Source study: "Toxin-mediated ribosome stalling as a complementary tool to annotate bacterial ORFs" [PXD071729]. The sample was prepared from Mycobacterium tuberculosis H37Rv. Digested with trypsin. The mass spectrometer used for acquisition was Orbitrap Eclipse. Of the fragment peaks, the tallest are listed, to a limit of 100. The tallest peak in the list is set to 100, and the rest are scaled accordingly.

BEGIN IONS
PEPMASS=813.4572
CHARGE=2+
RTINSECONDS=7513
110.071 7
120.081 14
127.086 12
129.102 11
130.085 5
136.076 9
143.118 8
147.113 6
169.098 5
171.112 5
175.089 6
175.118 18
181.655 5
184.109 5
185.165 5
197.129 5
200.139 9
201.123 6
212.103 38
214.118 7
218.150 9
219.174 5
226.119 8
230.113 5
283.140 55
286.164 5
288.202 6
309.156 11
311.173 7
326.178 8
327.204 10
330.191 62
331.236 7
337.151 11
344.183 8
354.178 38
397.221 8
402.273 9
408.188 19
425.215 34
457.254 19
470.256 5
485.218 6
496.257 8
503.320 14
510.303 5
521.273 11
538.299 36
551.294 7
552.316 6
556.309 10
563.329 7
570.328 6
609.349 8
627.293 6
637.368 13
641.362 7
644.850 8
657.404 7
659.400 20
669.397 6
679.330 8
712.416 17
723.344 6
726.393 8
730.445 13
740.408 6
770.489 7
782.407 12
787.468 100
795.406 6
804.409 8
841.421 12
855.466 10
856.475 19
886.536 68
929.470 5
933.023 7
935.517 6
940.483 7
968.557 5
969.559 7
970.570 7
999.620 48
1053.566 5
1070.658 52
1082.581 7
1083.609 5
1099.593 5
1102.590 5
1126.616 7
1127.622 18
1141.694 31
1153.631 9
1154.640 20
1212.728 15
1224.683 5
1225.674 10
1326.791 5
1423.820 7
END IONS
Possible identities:
* AMPNAAALVGAGVTALAK [almost certain, 99%]
Modified residues: none; Mass error: +1.7 ppm; Intensity explained: 48%; Bond coverage: 13 of 17; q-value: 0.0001; Protein match: Pyrroline-5-carboxylate reductase (proC, P9WHU7); Position in protein: 125-142; Organism: Mycobacterium tuberculosis; Neutral mass: 1624.900 Da
Fragment matches:
129.102	y1-H2O
130.085	y1-NH3
147.113	y1
175.089	a2
200.139	y2-H2O
201.123	y2-NH3
214.118	int(AAA)
218.150	y2
283.140	int(PNA)
327.204	int(AAAL)
331.236	y3
354.178	int(PNAA)
402.273	y4
425.215	int(PNAAA)
485.218	b5
503.320	y5
538.299	int(PNAAAL)
627.293	b7
712.416	y16++
723.344	b8-NH3
730.445	y8
787.468	y9
886.536	y10
999.620	y11
1070.658	y12
1141.694	y13
1212.728	y14
1423.820	y16